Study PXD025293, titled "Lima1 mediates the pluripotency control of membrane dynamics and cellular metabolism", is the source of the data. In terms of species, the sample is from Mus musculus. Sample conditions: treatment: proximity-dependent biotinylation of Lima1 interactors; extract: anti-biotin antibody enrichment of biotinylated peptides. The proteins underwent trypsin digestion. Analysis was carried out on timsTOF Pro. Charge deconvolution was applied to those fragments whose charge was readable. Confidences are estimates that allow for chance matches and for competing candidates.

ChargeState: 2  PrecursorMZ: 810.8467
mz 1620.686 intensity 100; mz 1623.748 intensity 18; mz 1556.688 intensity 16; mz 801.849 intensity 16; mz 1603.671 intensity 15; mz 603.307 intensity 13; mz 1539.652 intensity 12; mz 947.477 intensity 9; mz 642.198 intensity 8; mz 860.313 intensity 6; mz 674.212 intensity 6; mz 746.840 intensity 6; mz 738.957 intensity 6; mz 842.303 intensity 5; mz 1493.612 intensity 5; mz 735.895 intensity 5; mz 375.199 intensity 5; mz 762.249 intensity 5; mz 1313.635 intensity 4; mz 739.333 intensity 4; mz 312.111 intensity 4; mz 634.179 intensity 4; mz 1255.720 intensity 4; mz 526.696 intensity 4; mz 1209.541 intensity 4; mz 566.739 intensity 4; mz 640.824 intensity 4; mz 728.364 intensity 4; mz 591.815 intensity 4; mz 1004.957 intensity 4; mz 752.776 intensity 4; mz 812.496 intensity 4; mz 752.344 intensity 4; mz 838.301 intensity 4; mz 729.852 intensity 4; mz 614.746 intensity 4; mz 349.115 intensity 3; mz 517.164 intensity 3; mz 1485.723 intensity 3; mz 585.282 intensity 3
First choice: M(ox)YTDM(ox)SVSADLNNK [very likely]
PTMs: oxidation on M1 and oxidation on M5
Precursor error: -1.2 ppm
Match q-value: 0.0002
Source protein: Cullin-2 (Cul2, Q9D4H8)
Measured neutral mass: 1619.679 Da
Stretches of unproven order: M1-T3, D4-M5, S6-V7, S8-A9, D10-L11, N12-K14
Peaks accounted for:
375.20 y3
603.31 y5
674.21 b5
801.85 precursor-H2O^2+
842.30 b7-H2O
860.31 b7
947.48 y9
1209.54 y11
1620.69 precursor